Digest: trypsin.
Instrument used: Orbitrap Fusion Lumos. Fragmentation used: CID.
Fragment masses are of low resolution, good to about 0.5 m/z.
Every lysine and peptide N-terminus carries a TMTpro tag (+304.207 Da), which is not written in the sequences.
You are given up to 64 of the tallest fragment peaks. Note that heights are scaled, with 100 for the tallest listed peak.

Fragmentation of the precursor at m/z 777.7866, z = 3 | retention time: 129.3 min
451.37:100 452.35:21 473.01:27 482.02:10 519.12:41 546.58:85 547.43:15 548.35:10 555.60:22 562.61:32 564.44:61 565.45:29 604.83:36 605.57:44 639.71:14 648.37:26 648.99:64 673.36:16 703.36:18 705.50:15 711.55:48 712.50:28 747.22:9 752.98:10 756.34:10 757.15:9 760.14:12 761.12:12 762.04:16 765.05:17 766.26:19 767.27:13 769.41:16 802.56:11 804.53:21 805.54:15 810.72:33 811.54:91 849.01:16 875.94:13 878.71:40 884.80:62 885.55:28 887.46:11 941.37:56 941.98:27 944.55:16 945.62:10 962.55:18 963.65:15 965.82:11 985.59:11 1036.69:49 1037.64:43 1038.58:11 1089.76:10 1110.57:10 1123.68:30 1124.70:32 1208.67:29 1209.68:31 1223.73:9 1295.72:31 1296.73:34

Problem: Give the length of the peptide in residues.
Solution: Number of residues: 16.

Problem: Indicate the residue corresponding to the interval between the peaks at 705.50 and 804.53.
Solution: The gap equals 99.03 and corresponds to valine (V), which has a residue mass of 99.07.

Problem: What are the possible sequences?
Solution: SAELVGTFVSPEVFLK
Certainty: high, 99%

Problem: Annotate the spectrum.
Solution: 451.37 is y1, 452.35 is y1 M+1, 546.58 is b8-H2O 2+ or y2-H2O, 555.60 is b8 2+, 562.61 is y7 2+, 564.44 is y2, 565.45 is y2 M+1, 604.83 is b9 2+, 648.37 is b10 2+, 705.50 is b4, 711.55 is y3, 712.50 is y3 M+1, 804.53 is b5, 810.72 is y4, 884.80 is b14 2+, 941.37 is b15 2+, 944.55 is b7-H2O, 945.62 is b7-H2O M+1, 962.55 is b7, 1036.69 is y6, 1123.68 is y7, 1208.67 is b9, 1295.72 is b10